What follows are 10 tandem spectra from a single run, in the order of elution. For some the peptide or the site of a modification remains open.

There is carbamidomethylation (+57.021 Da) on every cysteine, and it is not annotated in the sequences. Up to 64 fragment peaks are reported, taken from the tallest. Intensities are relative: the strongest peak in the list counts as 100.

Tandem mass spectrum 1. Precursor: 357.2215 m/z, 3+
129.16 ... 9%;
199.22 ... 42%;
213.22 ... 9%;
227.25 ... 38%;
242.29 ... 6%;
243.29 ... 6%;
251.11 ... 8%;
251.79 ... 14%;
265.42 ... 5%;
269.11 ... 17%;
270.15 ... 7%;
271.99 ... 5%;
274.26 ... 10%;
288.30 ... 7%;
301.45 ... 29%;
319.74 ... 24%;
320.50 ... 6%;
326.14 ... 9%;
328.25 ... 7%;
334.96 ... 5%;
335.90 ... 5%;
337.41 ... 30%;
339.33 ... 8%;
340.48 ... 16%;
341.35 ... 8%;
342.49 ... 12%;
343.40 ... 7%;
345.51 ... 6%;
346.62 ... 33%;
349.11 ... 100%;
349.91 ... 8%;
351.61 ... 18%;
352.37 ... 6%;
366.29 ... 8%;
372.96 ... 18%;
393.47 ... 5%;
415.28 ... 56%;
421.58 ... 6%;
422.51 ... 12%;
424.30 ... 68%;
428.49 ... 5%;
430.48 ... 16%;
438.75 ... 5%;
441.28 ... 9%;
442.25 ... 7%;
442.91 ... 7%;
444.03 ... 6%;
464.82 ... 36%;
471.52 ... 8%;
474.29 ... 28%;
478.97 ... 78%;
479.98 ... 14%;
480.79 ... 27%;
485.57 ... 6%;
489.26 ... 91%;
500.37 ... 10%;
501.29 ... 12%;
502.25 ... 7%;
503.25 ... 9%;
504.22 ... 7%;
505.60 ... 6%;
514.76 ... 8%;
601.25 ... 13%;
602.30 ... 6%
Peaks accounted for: -
Sequence: unassigned

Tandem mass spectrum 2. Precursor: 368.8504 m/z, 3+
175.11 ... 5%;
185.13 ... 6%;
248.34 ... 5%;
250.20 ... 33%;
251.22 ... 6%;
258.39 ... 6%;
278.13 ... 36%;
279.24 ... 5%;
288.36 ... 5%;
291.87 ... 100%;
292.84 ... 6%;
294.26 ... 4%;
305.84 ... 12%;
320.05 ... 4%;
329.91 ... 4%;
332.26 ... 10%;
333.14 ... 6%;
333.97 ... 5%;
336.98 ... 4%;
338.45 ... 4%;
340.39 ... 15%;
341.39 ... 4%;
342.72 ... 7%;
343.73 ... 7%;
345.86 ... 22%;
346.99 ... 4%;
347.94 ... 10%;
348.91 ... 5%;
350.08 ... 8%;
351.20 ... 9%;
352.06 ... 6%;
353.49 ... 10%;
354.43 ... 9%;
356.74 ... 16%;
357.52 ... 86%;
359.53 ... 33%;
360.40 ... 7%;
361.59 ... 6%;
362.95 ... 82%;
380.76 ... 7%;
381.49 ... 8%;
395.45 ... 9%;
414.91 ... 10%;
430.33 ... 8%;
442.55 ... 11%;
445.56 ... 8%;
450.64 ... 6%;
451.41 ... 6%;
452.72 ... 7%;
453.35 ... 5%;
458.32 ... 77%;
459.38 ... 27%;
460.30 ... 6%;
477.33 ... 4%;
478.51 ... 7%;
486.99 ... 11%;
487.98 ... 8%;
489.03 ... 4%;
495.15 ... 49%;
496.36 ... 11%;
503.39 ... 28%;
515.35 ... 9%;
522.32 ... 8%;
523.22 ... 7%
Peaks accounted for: -
Sequence: no peptide assigned

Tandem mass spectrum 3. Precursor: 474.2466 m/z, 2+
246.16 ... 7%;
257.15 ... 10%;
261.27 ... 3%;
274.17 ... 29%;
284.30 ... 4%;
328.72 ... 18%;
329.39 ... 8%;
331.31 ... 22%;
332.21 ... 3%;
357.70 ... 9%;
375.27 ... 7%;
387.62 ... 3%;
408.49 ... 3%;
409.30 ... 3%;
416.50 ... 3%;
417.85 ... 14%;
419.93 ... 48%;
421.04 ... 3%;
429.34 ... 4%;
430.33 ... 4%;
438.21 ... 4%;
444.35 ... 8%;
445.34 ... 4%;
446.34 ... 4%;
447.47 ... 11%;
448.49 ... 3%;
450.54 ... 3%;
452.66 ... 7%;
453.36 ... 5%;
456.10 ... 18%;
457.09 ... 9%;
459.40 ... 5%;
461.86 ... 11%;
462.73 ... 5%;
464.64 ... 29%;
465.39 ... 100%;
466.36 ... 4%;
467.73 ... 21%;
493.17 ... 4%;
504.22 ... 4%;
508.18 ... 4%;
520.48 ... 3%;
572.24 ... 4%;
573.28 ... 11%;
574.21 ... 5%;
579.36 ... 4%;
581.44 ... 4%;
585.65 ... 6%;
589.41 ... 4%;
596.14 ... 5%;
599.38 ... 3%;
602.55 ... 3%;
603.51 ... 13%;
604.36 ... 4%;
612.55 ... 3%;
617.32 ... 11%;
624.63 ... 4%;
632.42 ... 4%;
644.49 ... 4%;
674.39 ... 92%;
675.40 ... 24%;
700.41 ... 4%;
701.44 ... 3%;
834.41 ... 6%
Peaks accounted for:
331.31  y3+
444.35  y4+
573.28  y5+
674.39  y6+
834.41  y7+
417.85  y7++
274.17  b2+
375.27  b3+
504.22  b4+
617.32  b5+
328.72  y6-H2O++
257.15  b2-NH3+
599.38  b5-H2O+
246.16  a2+
465.39  prec-H2O++
574.21  y5+ iso1
675.40  y6+ iso1
Sequence: LCTEIPSK
Match confidence: 0.80

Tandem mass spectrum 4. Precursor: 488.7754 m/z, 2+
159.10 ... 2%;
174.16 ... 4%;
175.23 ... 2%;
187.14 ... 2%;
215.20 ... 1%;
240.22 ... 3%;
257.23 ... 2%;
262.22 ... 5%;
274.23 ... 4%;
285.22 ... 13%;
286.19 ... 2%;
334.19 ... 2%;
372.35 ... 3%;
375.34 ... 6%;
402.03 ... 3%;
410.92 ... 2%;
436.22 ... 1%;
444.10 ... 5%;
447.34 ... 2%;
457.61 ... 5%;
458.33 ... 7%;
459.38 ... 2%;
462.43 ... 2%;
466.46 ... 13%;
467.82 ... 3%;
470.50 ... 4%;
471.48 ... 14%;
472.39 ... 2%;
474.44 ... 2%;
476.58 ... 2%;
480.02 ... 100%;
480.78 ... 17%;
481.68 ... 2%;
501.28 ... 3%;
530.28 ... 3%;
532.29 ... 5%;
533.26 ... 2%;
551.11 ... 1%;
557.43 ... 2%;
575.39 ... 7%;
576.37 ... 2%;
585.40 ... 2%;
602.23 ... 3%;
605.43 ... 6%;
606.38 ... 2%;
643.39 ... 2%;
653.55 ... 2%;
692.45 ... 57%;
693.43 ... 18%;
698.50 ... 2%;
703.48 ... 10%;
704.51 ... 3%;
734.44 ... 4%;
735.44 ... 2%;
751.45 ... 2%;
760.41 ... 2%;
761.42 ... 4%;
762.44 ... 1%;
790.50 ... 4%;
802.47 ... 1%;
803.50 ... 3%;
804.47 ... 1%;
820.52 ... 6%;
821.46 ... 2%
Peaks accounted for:
262.22  y2+
703.48  y6+
790.50  y7+
274.23  b3+
480.02  prec-H2O++
704.51  y6+ iso1
Sequence: EGSTKVLSR
Match confidence: 0.70

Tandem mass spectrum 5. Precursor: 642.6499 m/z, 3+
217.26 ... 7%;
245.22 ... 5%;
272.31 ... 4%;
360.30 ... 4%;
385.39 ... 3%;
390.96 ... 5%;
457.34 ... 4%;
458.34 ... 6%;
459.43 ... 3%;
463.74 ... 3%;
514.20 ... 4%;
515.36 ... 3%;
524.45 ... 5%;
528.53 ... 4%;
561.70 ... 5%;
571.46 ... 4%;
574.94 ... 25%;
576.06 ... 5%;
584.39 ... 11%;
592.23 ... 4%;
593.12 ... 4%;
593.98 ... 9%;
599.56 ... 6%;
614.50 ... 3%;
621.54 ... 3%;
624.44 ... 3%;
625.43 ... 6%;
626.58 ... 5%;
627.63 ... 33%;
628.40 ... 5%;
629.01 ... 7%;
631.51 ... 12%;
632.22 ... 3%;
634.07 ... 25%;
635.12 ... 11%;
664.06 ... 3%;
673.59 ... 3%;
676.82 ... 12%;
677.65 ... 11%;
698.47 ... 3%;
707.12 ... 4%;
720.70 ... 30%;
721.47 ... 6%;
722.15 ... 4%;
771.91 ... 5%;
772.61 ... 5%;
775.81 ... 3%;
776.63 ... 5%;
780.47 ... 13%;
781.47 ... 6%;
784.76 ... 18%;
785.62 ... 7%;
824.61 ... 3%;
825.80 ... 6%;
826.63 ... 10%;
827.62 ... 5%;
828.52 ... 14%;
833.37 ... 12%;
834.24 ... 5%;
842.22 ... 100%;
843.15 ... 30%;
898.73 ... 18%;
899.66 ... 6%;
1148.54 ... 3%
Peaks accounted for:
385.39  y3+
514.20  y4+
720.70  y12++
584.39  b11-H2O++
634.07  b12-H2O++
Sequence: SIAQSHSDVMEVQELPR
Match confidence: 0.60

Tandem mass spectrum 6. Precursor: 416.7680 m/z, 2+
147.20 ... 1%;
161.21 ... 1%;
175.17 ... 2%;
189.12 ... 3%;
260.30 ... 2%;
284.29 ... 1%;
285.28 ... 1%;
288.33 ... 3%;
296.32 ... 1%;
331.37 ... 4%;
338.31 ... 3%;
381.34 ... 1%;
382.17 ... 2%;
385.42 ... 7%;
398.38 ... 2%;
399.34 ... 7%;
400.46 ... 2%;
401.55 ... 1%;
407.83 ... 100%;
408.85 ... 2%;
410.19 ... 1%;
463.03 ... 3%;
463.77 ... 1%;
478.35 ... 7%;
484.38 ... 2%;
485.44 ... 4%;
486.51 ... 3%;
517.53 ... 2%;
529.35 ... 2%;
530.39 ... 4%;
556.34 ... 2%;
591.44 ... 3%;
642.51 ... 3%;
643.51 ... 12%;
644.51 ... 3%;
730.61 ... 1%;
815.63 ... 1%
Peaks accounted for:
331.37  y3+
478.35  y4+
591.44  y5+
338.31  b3-NH3+
485.44  b4-NH3+
556.34  b5-NH3+
407.83  prec-H2O++
Sequence: QIIFALK
Match confidence: 0.85
Monoisotopic mass: 831.5218 Da
Bonds covered: 3 of 6

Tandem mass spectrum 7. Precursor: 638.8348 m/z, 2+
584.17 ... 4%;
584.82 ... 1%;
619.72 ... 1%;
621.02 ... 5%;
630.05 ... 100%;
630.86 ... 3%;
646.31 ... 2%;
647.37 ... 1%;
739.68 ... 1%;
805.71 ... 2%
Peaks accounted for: -
Sequence: no reliable match

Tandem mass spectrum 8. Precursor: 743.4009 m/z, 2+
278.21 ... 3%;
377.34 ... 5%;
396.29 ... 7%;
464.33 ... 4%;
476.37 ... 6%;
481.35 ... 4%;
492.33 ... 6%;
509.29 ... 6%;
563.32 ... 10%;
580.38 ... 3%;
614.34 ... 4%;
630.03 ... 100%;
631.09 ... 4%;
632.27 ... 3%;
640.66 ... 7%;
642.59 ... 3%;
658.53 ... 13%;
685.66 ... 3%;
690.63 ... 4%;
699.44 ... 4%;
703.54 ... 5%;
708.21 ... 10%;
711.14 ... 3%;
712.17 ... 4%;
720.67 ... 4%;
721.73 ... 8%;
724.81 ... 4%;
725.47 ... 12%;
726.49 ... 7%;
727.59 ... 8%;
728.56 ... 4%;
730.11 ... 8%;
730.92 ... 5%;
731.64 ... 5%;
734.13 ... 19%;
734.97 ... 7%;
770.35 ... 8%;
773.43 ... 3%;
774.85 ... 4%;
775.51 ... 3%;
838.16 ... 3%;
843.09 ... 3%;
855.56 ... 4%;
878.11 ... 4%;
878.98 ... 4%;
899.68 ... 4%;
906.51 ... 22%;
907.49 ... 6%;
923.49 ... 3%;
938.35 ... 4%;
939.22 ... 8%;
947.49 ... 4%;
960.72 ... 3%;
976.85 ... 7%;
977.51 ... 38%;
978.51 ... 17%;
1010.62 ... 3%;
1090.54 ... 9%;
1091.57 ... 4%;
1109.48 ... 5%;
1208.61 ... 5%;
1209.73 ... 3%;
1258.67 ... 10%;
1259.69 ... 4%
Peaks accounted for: -
Sequence: unassigned

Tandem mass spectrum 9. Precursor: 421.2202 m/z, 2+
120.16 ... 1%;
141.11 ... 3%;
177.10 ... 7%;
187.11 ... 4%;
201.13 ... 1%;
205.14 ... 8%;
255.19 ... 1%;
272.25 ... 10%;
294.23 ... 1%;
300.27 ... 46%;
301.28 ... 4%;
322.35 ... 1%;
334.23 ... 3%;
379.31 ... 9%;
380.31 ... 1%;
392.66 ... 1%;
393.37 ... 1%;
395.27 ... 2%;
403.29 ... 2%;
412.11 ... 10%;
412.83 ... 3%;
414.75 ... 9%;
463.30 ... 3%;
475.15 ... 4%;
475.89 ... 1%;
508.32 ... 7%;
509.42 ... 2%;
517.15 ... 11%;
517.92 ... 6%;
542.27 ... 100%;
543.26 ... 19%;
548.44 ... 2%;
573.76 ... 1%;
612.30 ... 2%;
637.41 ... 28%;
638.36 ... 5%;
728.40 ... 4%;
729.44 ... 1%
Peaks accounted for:
294.23  y2+
395.27  y3+
508.32  y4+
334.23  b3+
412.11  prec-H2O++
509.42  y4+ iso1
Sequence: MMALTFK
Match confidence: 0.25

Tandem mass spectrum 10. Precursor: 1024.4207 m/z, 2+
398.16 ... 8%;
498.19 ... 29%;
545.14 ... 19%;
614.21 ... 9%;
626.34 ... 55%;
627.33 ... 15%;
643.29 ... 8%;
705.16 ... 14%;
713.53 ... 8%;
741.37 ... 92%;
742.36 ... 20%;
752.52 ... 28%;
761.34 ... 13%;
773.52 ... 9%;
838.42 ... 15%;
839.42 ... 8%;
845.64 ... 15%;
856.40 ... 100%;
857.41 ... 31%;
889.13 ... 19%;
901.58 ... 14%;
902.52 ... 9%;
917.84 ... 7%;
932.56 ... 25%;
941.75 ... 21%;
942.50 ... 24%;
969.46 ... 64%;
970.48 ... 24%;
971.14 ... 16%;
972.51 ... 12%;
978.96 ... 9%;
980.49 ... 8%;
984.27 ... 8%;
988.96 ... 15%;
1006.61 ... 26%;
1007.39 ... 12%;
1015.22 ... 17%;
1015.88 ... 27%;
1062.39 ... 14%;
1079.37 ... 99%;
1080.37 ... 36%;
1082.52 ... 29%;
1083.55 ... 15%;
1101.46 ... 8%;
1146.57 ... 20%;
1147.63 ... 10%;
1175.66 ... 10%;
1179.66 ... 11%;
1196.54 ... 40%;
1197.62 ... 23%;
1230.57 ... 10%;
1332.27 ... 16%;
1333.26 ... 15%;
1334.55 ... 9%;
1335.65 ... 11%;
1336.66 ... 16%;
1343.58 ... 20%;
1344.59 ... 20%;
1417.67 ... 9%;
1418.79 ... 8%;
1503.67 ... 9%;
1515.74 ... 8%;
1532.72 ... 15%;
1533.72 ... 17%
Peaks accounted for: -
Sequence: no peptide assigned

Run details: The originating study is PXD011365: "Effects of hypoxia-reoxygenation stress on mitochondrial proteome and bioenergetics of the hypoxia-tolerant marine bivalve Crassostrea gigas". This one is from Magallana gigas. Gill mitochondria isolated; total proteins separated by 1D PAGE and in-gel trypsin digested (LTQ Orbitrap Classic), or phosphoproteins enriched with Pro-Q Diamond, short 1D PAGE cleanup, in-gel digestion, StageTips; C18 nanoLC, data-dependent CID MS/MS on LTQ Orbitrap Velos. Protein cleavage by trypsin. Fragmentation | CID. MS2 resolution: low (0.5 m/z tolerance).